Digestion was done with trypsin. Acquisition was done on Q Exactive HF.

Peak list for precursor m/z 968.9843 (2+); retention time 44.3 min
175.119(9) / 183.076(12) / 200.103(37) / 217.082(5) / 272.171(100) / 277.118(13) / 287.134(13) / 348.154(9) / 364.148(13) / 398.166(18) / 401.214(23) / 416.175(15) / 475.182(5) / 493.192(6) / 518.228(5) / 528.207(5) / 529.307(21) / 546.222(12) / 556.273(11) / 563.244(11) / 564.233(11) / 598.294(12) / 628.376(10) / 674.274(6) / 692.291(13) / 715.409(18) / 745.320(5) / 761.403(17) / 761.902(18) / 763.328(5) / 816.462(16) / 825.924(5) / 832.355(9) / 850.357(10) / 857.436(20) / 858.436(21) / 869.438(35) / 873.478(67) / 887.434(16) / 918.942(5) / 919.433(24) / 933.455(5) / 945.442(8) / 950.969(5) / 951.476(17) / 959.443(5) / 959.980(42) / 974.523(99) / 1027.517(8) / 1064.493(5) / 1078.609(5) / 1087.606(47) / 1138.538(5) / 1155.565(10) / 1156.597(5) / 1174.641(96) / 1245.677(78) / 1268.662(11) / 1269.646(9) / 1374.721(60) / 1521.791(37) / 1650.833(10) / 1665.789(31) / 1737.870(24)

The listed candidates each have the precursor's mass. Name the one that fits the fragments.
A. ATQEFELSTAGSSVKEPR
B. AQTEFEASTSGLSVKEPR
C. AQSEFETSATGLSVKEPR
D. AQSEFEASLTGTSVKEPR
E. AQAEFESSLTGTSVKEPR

AQSEFEASLTGTSVKEPR, candidate D. Count of matched b and y ions: 8 for A, 11 for B, 21 for C, 29 for D and 19 for E.

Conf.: 99%
Ions assigned:
| m/z | ion |
|---|---|
| 175.119 | y1 |
| 272.171 | y2 |
| 401.214 | y3 |
| 529.307 | y4 |
| 628.376 | y5 |
| 715.409 | y6 |
| 816.462 | y7 |
| 873.478 | y8 |
| 974.523 | y9 |
| 1087.606 | y10 |
| 1174.641 | y11 |
| 1245.677 | y12 |
| 1374.721 | y13 |
| 1521.791 | y14 |
| 761.403 | y14(2+) |
| 1650.833 | y15 |
| 825.924 | y15(2+) |
| 1737.870 | y16 |
| 869.438 | y16(2+) |
| 933.455 | y17(2+) |
| 200.103 | b2 |
| 287.134 | b3 |
| 416.175 | b4 |
| 563.244 | b5 |
| 692.291 | b6 |
| 763.328 | b7 |
| 850.357 | b8 |
| 1064.493 | b10 |
| 1665.789 | b16 |
| 183.076 | b2-NH3 |
| 398.166 | b4-H2O |
| 546.222 | b5-NH3 |
| 674.274 | b6-H2O |
| 745.320 | b7-H2O |
| 832.355 | b8-H2O |
| 959.980 | prec-H2O(2+) |
| 217.082 | SE internal |
| 277.118 | EF internal |
| 348.154 | FEA internal |
| 364.148 | SEF internal |
| 493.192 | SEFE internal |
| 761.902 | y14(2+) M+1 |